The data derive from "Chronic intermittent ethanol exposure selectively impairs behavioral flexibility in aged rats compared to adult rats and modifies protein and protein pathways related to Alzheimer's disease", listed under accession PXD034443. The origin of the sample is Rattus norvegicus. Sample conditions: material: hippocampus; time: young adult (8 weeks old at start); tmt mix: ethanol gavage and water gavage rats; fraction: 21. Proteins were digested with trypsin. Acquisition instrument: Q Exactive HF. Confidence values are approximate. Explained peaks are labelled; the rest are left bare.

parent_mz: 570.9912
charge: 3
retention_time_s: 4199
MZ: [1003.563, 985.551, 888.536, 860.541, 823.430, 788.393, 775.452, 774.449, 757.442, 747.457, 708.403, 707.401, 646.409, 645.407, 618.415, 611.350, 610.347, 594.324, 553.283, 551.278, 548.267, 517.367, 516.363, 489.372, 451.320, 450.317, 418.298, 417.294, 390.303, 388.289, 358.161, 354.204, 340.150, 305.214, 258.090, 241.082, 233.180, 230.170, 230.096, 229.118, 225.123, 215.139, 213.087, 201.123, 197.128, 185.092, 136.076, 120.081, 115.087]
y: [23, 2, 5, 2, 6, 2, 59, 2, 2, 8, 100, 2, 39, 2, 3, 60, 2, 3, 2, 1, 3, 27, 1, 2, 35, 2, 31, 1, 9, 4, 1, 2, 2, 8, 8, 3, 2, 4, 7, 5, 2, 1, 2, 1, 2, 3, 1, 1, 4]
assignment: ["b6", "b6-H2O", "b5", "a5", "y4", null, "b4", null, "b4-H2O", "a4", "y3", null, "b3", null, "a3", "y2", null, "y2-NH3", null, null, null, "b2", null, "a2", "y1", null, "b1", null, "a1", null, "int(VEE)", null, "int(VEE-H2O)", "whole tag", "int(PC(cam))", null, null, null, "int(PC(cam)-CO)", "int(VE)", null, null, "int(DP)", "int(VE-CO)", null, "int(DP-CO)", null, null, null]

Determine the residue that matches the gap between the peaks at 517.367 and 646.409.
Difference 129.042, in line with glutamate (E) (residue mass 129.043).

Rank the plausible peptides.
(tmtpro)-IVEELDPC(cam)K(tmtpro) (99%)

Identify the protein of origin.
Synaptophysin-like 1 (Sypl1, A0A8I6A9F2), residues 253 to 261 (not unique: other genes encoding it, 1).